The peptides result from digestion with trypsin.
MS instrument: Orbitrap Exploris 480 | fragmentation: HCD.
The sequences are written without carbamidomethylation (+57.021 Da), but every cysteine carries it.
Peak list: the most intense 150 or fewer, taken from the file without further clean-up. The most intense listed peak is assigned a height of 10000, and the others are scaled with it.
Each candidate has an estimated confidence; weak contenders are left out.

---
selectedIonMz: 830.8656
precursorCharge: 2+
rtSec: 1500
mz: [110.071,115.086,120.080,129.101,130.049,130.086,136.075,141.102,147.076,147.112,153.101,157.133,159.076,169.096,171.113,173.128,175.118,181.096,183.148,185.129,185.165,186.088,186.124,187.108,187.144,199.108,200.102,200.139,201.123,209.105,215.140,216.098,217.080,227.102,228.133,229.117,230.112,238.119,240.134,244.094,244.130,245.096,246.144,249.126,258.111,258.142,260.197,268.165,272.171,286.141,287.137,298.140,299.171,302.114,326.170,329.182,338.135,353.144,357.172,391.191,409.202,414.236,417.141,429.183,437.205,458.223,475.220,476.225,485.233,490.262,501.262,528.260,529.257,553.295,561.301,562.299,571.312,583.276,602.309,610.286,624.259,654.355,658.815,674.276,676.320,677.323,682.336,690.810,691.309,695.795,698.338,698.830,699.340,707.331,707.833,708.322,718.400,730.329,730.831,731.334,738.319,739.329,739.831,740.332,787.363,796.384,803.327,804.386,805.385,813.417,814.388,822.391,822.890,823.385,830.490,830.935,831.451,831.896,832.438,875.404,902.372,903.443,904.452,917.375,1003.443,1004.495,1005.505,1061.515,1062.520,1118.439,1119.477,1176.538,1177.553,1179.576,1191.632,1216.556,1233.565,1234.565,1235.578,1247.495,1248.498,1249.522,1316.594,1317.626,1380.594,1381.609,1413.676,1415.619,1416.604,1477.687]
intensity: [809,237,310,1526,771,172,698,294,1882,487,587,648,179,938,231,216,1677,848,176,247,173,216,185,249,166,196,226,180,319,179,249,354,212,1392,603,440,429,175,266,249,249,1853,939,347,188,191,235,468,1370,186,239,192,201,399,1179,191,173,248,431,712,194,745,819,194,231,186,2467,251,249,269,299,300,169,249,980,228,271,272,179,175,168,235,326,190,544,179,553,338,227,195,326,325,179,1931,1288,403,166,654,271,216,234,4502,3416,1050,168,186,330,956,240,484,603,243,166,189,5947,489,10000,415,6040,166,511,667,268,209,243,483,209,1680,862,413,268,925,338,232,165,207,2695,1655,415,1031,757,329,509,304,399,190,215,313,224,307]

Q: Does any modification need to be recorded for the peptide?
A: None to report.

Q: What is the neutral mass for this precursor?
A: 1659.717 Da, the result of (m/z minus 1.00728) times 2.

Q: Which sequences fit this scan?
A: AHGYVCDVTDEPAVQ
Conf.: secure, 99%

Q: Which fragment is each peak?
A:
m/z 147.076: y1
m/z 1247.495: b11
m/z 246.144: y2
m/z 110.071: Imm-H
m/z 130.049: y1-NH3
m/z 1248.498: b11+i
m/z 414.236: y4
m/z 136.075: Imm-Y
m/z 228.133: y2-H2O
m/z 902.372: b8
m/z 229.117: y2-NH3
m/z 1118.439: b10
m/z 803.327: b7
m/z 528.260: b5
m/z 1003.443: b9
m/z 299.171: y3-H2O
m/z 429.183: b4
m/z 209.105: b2
m/z 624.259: b11(2+)